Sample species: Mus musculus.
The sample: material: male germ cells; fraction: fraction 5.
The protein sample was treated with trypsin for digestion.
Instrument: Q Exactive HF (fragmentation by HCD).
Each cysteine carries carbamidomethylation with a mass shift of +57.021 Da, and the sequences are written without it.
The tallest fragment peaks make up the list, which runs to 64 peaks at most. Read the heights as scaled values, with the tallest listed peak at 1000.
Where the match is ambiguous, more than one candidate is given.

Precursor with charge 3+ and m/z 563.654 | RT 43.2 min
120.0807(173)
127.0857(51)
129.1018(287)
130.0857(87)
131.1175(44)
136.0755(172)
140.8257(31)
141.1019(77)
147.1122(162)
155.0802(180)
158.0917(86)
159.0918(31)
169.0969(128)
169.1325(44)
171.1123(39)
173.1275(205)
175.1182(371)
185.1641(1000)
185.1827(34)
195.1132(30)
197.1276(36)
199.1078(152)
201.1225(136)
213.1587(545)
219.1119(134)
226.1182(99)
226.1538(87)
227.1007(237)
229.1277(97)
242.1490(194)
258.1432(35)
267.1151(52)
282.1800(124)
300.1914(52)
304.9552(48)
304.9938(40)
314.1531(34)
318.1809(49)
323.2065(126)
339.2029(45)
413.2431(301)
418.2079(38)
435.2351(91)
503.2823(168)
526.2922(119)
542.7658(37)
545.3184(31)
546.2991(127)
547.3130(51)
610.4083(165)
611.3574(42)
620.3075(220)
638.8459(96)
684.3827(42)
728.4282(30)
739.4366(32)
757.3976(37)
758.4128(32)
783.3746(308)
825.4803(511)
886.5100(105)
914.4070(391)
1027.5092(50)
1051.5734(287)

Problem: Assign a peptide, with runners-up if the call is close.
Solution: VLSLGPAPEPPKPATSK
Confidence in the match: very strong

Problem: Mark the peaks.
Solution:
147.1122  y1
503.2823  y5
728.4282  y7
825.4803  y8
413.2431  y8^2
1051.5734  y10
526.2922  y10^2
638.8459  y13^2
213.1587  b2
300.1914  b3
129.1018  y1-18
130.0857  y1-17
159.0918  y3-18^2
282.1800  b3-18
185.1641  a2
226.1182  int GPA
258.1432  int SLG
323.2065  int PPK
339.2029  int LGPA

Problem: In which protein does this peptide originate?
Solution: Histone-lysine N-methyltransferase 2B (Kmt2b, O08550), residues 2170 to 2186 (other genes whose proteins hold it: 1).

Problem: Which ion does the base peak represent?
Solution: The ion at m/z 185.1641 is a2, corresponding to the first 2 residues (VL), charge 1+, minus CO.

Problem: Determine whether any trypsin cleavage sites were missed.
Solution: Count: 0.

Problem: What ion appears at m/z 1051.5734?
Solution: m/z 1051.5734 represents y10, namely the last 10 residues (PEPPKPATSK), charge 1+.